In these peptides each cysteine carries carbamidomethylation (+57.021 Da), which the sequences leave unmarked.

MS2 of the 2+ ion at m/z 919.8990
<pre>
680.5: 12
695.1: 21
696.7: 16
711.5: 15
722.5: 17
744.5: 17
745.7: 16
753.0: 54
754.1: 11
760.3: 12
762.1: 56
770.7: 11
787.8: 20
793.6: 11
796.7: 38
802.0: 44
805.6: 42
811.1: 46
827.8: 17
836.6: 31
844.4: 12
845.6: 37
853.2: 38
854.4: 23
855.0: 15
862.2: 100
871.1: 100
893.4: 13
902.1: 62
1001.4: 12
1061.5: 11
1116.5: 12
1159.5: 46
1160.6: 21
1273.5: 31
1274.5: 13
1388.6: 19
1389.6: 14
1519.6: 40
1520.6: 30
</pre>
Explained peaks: {"y_6": 680.5, "y_7": 793.6, "y_9": 1001.4, "y_10": 1116.5, "y_13 2+": 744.5, "y_14 2+": 827.8, "b_10": 1159.5, "b_11": 1273.5, "b_12": 1388.6, "b_13": 1519.6, "b_13 2+": 760.3, "b_14 2+": 811.1, "b_10-H3PO4": 1061.5, "b_13-H3PO4 2+": 711.5, "b_14-H3PO4 2+": 762.1, "b_15-H3PO4 2+": 805.6, "b_12 2+ or a_6": 695.1, "precursor-H3PO4 2+": 871.1, "b_10 isotope": 1160.6, "b_11 isotope": 1274.5, "b_12 isotope": 1389.6, "b_13 isotope": 1520.6}
Likeliest peptide: AIS[+79.9663]EELDHALNDMTSI (confidence 0.99)
Formula: C73H120N19O32PS
Calculated mass: 1837.7805 Da
Error: +1.6 ppm
Explained intensity: 52%
Cleavages seen: 10 of 15
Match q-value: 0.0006
Organism: Mus musculus

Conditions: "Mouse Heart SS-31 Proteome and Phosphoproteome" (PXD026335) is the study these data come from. The biological source of the sample is Mus musculus. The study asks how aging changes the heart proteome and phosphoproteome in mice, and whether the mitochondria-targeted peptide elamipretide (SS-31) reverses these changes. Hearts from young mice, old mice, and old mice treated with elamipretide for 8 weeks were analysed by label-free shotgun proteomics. The sample: material: heart; extract: phosphopeptide enrichment (Fe-IMAC); method: LTQ Orbitrap Velos, CID ion trap MS/MS. The sample was digested using trypsin. Ion dissociation was performed by CID. Fragment m/z values are accurate only to about 0.5.